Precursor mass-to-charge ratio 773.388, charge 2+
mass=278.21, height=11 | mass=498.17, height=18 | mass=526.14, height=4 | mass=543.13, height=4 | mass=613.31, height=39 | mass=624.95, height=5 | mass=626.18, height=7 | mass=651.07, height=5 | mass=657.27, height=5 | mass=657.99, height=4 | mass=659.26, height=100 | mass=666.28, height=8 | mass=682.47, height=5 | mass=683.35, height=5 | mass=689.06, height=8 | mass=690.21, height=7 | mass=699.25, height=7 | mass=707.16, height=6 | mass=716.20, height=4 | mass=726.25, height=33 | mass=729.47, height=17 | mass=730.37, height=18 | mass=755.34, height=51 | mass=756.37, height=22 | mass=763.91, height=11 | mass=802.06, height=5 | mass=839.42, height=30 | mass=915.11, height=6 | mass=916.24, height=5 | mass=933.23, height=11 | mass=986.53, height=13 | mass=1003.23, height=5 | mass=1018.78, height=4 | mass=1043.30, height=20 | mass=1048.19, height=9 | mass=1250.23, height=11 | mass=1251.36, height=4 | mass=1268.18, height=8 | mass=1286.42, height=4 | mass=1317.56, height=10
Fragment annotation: 613.31 -> y5, 726.25 -> y6, 839.42 -> y7, 1043.30 -> y9, 498.17 -> y4, 986.53 -> y8, 763.91 -> precursor-H2O²⁺, 933.23 -> b9, 278.21 -> y2, 1048.19 -> b10, 666.28 -> y12²⁺, 689.06 -> b7-H2O, 707.16 -> b7, 657.27 -> y12-H2O²⁺, 802.06 -> b8-H2O, 543.13 -> b6-NH3
Ranked matches:
  VDSSNGFLIDGYPR[Label:13C(6)]: secure
Modifications: a heavy SILAC label on R14 | Elemental formula: C62[13C]6H102N18O23 | Theoretical neutral mass: 1544.7567 Da | Explained intensity: 42% | Backbone bonds with an ion: 8 of 13 | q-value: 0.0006 | Organism: Mus musculus

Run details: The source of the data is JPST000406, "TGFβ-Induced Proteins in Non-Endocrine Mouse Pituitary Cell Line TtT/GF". The biological material was derived from Mus musculus. Sample details: strain: TtT/GF; material: cultured cells; silac mix: vehicle (light) and SB431542 TGFβ receptor I inhibitor (heavy); fraction: fraction 1. Protein digestion was performed with trypsin. Instrument: LTQ Orbitrap. Fragment masses are of low resolution, good to about 0.5 m/z.